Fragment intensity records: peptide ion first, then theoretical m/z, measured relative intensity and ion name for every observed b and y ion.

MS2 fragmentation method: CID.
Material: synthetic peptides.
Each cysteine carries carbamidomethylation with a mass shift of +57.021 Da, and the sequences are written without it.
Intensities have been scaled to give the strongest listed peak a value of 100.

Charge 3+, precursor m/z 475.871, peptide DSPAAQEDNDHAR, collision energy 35
175.119 9 y1
192.111 1 y3(2+)
203.066 12 b2
246.156 1 y2
300.119 2 b3
364.160 11 y6(2+)
371.156 3 b4
383.215 1 y3
428.681 22 y7(2+)
442.193 1 b5
492.710 62 y8(2+)
528.229 53 y9(2+)
563.747 15 y10(2+)
570.252 1 b6
612.274 100 y11(2+)
612.285 100 y5
626.247 1 b12(2+)
814.321 1 b8
856.354 1 y7

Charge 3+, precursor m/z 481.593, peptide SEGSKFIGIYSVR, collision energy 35
175.119 2 y1
181.113 1 y3(2+)
217.082 19 b2
245.119 1 b5(2+)
262.645 13 y4(2+)
274.103 3 b3
274.187 3 y2
318.653 1 b6(2+)
319.187 6 y5(2+)
347.698 4 y6(2+)
361.135 23 b4
361.219 23 y3
375.195 1 b7(2+)
404.240 7 y7(2+)
460.248 17 b9(2+)
489.230 2 b5
524.283 50 y4
541.779 5 b10(2+)
541.821 5 y9(2+)
585.295 2 b11(2+)
585.338 2 y10(2+)
613.848 100 y11(2+)
634.830 3 b12(2+)
636.299 3 b6
637.367 5 y5
678.370 2 y12(2+)
694.388 10 y6
749.383 8 b7
806.404 15 b8
807.472 6 y7
919.488 7 b9
954.541 1 y8
1082.636 1 y9

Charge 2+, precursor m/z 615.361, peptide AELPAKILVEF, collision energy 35
201.087 19 b2
295.129 23 y2
314.171 32 b3
362.224 1 b7(2+)
394.197 14 y3
410.252 5 y7(2+)
411.224 2 b4
418.766 1 b8(2+)
458.779 24 y8(2+)
468.300 9 b9(2+)
482.261 4 b5
507.281 6 y4
515.321 62 y9(2+)
532.821 53 b10(2+)
579.842 1 y10(2+)
620.365 1 y5
723.440 9 b7
748.460 3 y6
819.497 2 y7
836.524 30 b8
916.550 100 y8
935.592 79 b9
1029.634 8 y9
1064.635 24 b10

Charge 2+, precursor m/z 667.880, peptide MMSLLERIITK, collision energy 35
248.160 27 y2
263.088 12 b2
315.719 1 y5(2+)
350.120 12 b3
361.245 12 y3
380.240 1 y6(2+)
431.220 3 b7(2+)
463.204 2 b4
474.329 15 y4
487.762 6 b8(2+)
493.324 6 y8(2+)
536.840 38 y9(2+)
544.304 3 b9(2+)
576.288 3 b5
594.828 13 b10(2+)
602.360 19 y10(2+)
630.430 34 y5
705.331 4 b6
759.472 39 y6
861.432 15 b7
872.556 38 y7
974.516 30 b8
985.640 13 y8
1072.672 39 y9
1087.600 100 b9
1188.648 33 b10
1203.713 4 y10

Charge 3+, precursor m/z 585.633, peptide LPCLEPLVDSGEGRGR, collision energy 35
175.119 1 y1
211.144 3 b2
223.135 3 y4(2+)
232.140 1 y2
287.656 1 y5(2+)
316.167 1 y6(2+)
359.683 19 y7(2+)
371.175 8 b3
388.242 1 y3
417.197 1 y8(2+)
445.263 1 y4
466.731 2 y9(2+)
484.259 3 b4
523.273 2 y10(2+)
571.799 58 y11(2+)
574.306 3 y5
613.301 5 b5
631.327 1 y6
636.321 39 y12(2+)
692.863 55 y13(2+)
710.354 1 b6
718.359 6 y7
762.380 1 b14(2+)
772.878 100 y14(2+)
790.891 1 b15(2+)
823.438 1 b7
833.386 1 y8
922.507 1 b8
932.454 1 y9
1037.534 4 b9
1124.566 1 b10
1142.591 1 y11
1310.630 1 b12
1367.651 1 b13

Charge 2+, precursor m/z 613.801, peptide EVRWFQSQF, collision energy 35
229.118 2 b2
286.153 3 b4(2+)
294.145 9 y2
381.177 27 y3
385.219 24 b3
423.716 4 b6(2+)
467.233 20 b7(2+)
499.746 13 y7(2+)
509.235 20 y4
531.262 100 b8(2+)
549.280 4 y8(2+)
571.299 8 b4
656.304 5 y5
718.367 18 b5
842.383 17 y6
846.426 50 b6
933.458 18 b7
998.484 8 y7
1061.516 15 b8